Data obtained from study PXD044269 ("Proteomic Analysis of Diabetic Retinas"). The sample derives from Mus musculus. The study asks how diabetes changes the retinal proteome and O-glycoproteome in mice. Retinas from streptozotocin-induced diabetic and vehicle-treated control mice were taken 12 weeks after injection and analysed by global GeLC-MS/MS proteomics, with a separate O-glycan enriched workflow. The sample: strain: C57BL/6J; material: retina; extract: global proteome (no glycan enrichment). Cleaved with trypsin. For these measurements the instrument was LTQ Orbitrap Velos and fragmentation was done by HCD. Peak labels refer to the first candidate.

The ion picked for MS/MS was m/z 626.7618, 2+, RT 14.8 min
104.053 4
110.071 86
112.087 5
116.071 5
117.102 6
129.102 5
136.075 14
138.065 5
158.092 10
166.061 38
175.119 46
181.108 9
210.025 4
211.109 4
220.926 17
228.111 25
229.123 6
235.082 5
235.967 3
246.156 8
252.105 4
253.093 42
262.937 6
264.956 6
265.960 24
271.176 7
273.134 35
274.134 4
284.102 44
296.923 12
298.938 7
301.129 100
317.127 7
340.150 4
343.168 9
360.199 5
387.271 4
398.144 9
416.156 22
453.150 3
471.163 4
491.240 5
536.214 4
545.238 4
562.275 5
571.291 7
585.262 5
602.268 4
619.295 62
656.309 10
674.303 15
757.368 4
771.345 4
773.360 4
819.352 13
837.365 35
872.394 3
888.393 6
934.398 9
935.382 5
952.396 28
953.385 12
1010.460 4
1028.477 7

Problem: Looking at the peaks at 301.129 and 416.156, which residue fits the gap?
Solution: Gap 115.027: aspartate (D), residue mass 115.027.

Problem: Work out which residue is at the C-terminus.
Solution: Arginine (R)

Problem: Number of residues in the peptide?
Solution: Peptide length = 10 residues.

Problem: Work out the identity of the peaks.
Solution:
175.119  y1
246.156  y2
360.199  y3
491.240  y4
562.275  y5
619.295  y6
837.365  y7
952.396  y8
301.129  b2
416.156  b3
158.092  y1-17
343.168  y3-17
602.268  y6-17
398.144  b3-18
273.134  a2
253.093  int(HD)
317.127  int(AMN)
471.163  int(HDW(+31.99))
104.053  imm. M
110.071  imm. H
112.087  imm. R-17
136.075  imm. Y

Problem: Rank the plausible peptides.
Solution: YHDW(+31.99)GAMNAR 90%

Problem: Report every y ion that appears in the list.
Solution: y1, y2, y3, y4, y5, y6, y7 and y8.

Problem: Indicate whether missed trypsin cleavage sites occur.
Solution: No, none.

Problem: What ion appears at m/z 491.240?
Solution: m/z 491.240 is assigned as y4, that is, the last 4 residues (MNAR), charge 1+.